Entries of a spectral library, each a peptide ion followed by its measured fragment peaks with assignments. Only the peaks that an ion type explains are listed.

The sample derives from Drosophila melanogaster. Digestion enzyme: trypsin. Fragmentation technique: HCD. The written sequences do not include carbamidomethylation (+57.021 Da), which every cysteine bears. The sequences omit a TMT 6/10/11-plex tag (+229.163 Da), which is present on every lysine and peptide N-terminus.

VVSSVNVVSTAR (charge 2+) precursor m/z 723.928
230.170 → 100 whole tag, 815.484 → 47 b6,
301.244 → 31 a1, 175.119 → 24 y1,
701.441 → 24 b5, 329.239 → 23 b1,
158.093 → 22 y1-NH3, 602.372 → 22 b4,
515.340 → 15 b3, 683.429 → 15 b5-H2O,
428.307 → 14 b2
Confidence: 99%

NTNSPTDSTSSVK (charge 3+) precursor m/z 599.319
376.276 → 100 y1, 646.337 → 90 b4,
559.305 → 59 b3, 230.170 → 55 whole tag,
649.409 → 52 y4, 562.377 → 46 y3,
475.345 → 45 y2, 618.342 → 33 a4,
628.326 → 26 b4-H2O, 445.261 → 20 b2,
344.213 → 20 b1, 959.465 → 19 b7,
296.125 → 18 PTD-H2O internal, 314.135 → 17 PTD internal,
171.077 → 17 ST-H2O internal, 171.113 → 13 PT-CO internal,
181.097 → 12 PT-H2O internal, 199.108 → 11 PT internal,
750.457 → 10 y5, 531.310 → 10 a3,
844.436 → 9 b6, 1029.487 → 7 b8-H2O 13C,
161.092 → 7 ST-CO internal, 1028.486 → 7 b8-H2O,
189.087 → 6 ST internal, 837.489 → 6 y6,
838.494 → 6 y6 13C, 157.061 → 6 SS-H2O internal,
417.266 → 6 a2, 159.113 → 5 SV-CO internal,
203.067 → 5 DS internal, 401.167 → 5 SPTD internal,
175.072 → 4 SS internal, 1047.501 → 4 b8 13C,
1046.495 → 4 b8, 147.077 → 4 SS-CO internal,
157.098 → 4 SP-CO internal, 541.294 → 4 b3-H2O,
185.092 → 4 SP internal, 187.108 → 4 SV internal,
544.368 → 4 y3-H2O, 816.442 → 3 a6,
942.445 → 3 b7-NH3, 952.517 → 3 y7,
169.097 → 3 SV-H2O internal, 427.252 → 3 b2-H2O
Confidence: 99%

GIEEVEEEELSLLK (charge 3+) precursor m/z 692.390
376.277 → 100 y1, 658.362 → 90 b4,
489.361 → 89 y2, 757.431 → 62 b5,
886.474 → 59 b6, 689.478 → 53 y4,
259.093 → 41 EE internal, 230.171 → 39 whole tag,
241.082 → 39 EE-H2O internal, 1015.516 → 38 b7,
602.445 → 27 y3, 529.319 → 24 b3,
1145.564 → 22 b8 13C, 1144.559 → 19 b8,
838.442 → 16 y12(2+), 729.436 → 15 a5,
400.277 → 14 b2, 201.124 → 12 LS internal,
1273.603 → 11 b9, 630.366 → 11 a4,
231.098 → 11 EE-CO internal, 173.129 → 10 LS-CO internal,
229.119 → 10 EV internal, 802.561 → 8 y5,
370.125 → 8 EEE-H2O internal, 183.113 → 8 LS-H2O internal,
215.140 → 7 IE-CO internal, 858.480 → 7 a6,
987.522 → 6 a7, 225.124 → 6 IE-H2O internal,
287.192 → 6 b1, 1456.710 → 6 b11-H2O 13C,
372.281 → 5 a2, 388.136 → 5 EEE internal,
243.135 → 5 IE internal, 501.325 → 5 a3,
1245.609 → 4 a9, 739.421 → 4 b5-H2O,
1455.705 → 3 b11-H2O, 1116.561 → 3 a8,
358.161 → 3 EEV internal, 932.609 → 3 y6 13C,
931.606 → 3 y6, 671.468 → 3 y4-H2O,
1126.550 → 3 b8-H2O, 340.151 → 3 EEV-H2O internal
Confidence: 99%

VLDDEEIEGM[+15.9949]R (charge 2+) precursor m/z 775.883
230.170 → 100 whole tag, 329.239 → 39 b1,
175.119 → 38 y1, 930.464 → 35 b6,
672.376 → 30 b4, 158.093 → 26 y1-NH3,
315.177 → 25 y3-CH4SO, 557.351 → 21 b3,
301.244 → 20 a1, 815.389 → 13 y7-CH4SO,
112.087 → 12 R-NH3 immonium, 102.055 → 11 E immonium
Confidence: 98%